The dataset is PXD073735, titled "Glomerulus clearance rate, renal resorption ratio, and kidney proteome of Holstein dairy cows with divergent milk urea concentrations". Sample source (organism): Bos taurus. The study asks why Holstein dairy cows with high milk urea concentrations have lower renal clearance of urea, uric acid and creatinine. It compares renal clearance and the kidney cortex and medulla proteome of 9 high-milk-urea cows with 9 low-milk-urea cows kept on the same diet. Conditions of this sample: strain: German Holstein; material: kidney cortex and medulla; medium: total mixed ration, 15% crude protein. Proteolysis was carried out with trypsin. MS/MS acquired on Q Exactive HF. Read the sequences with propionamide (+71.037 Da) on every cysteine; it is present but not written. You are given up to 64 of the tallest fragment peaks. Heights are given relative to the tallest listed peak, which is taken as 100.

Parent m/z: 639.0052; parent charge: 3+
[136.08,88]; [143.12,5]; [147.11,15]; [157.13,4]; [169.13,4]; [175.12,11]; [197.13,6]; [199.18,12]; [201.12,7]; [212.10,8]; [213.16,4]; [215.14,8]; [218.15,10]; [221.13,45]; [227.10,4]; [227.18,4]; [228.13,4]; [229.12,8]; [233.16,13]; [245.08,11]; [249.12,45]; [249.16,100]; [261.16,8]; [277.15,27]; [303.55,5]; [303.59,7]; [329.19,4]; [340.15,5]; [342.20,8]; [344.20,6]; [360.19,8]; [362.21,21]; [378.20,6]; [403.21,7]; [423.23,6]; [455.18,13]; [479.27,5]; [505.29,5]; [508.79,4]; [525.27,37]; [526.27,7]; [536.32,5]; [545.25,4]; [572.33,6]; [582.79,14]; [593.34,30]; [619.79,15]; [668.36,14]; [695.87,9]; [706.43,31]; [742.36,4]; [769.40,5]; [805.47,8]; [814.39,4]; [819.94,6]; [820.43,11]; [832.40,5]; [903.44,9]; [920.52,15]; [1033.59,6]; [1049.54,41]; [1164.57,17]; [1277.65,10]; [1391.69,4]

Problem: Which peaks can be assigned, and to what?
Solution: 147.11 is y1+; 218.15 is y2+; 505.29 is y5+; 668.36 is y6+; 403.21 is y7++; 1049.54 is y9+; 1164.57 is y10+; 582.79 is y10++; 1277.65 is y11+; 695.87 is y12++; 769.40 is y13++; 277.15 is b2+; 378.20 is b3+; 525.27 is b4+; 201.12 is y2-NH3+; 360.19 is b3-H2O+; 249.16 is a2+; 197.13 is internal-IT-H2O; 199.18 is internal-IL-CO; 215.14 is internal-IT; 221.13 is internal-TF-CO; 227.18 is internal-IL; 229.12 is internal-LD; 233.16 is internal-FI-CO; 249.12 is internal-TF; 261.16 is internal-FI; 342.20 is internal-ILD; 344.20 is internal-ITF-H2O; 362.21 is internal-ITF; 545.25 is internal-PFHY; 136.08 is imm Y

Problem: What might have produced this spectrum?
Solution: YITFILDPFHYTSVAK
Confidence: 0.99
Probable second peptide in the scan: EDLDVLGLTFR, 2+, precursor 639.34. Ions: 175.12 is y1+; 245.08 is b2+; 423.23 is y3+; 536.32 is y4+; 593.34 is y5+; 706.43 is y6+; 742.36 is b7+; 920.52 is y8+